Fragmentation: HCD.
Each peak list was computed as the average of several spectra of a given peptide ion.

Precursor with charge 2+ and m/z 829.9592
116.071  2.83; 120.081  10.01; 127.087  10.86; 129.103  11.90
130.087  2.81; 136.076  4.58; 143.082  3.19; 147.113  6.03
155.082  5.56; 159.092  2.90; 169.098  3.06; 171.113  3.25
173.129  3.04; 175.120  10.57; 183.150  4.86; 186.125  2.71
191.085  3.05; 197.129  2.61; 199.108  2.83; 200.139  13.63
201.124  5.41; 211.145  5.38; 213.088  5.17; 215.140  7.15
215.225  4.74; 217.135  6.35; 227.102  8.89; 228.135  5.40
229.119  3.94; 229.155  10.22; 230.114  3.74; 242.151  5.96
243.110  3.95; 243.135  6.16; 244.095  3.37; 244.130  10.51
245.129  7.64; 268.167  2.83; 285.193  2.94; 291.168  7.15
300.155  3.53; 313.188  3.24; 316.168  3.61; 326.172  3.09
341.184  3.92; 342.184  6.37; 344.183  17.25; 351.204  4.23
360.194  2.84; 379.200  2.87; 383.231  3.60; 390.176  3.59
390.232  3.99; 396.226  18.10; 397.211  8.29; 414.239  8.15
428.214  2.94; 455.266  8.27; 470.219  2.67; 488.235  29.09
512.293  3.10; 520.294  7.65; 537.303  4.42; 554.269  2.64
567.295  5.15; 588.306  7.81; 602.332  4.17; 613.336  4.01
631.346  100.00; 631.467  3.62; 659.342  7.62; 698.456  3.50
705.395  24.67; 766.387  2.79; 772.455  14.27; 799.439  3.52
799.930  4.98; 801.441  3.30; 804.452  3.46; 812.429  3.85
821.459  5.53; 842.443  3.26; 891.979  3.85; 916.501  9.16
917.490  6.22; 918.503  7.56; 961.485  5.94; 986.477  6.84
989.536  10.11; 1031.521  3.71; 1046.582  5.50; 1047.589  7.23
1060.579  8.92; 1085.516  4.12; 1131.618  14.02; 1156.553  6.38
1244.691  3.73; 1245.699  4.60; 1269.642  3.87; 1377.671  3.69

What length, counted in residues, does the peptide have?
Number of residues: 16.

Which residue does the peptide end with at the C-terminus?
K, lysine.

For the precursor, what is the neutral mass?
With 1.00728 as the proton mass, (m/z − 1.00728) × 2 = 1657.904 Da.

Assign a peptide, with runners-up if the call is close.
1. EIK(co2)IAAANVPAFVSGK 98%

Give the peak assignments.
* 147.113 = y1
* 291.168 = y3
* 390.232 = y4
* 537.303 = y5
* 705.395 = y7
* 804.452 = y8
* 918.503 = y9
* 989.536 = y10
* 1060.579 = y11
* 1131.618 = y12
* 1244.691 = y13
* 243.135 = b2
* 129.103 = y1-18
* 130.087 = y1-17
* 186.125 = y2-18
* 397.211 = b3-18
* 215.140 = a2
* 821.459 = p-17(2+)
* 244.130 = VSG internal
* 268.167 = VPA internal
* 316.168 = PAF internal
* 120.081 = Imm-F
* 1245.699 = y13 M+1